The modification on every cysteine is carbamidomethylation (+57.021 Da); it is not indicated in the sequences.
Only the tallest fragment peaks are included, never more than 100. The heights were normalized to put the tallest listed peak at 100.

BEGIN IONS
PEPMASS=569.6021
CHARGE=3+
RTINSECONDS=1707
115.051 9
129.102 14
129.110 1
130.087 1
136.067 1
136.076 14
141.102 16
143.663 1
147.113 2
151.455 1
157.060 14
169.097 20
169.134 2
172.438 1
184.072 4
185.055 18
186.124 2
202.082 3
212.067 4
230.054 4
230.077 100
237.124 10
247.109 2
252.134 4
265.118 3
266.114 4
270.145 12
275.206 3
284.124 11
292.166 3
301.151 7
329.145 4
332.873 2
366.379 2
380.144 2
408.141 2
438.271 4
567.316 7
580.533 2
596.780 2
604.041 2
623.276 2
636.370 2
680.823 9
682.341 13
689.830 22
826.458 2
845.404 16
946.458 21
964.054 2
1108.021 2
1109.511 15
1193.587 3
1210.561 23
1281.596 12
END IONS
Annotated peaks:
ion	m/z
y1-18	129.102
y1-17	130.087
immonium Y	136.076
internal PA-28	141.102
y1	147.113
internal PA	169.097
a2	202.082
b2-18	212.067
b2	230.077
internal TY-28	237.124
internal TY-18	247.109
internal PAT-18	252.134
internal TY	265.118
internal PAT	270.145
y2	275.206
internal YK	292.166
a3	301.151
b3	329.145
internal TYD	380.144
internal YDE	408.141
y3	438.271
y4	567.316
y9-18^2+	596.780
y11-18^2+	680.823
y5	682.341
y11^2+	689.830
y6	845.404
y7	946.458
y8	1109.511
y9	1210.561
y10	1281.596
Call: NN(deam)VPATYTYDEYKK
Estimated probability: 70%
Also possible: N(deam)NVPATYTYDEYKK - 25%
The doubt is over which residue is modified.
Source protein: Collagen alpha-2(VIII) chain (COL8A2, P25067)

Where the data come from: This one is from Homo sapiens. Proteolytic enzyme: trypsin. Fragmentation: HCD.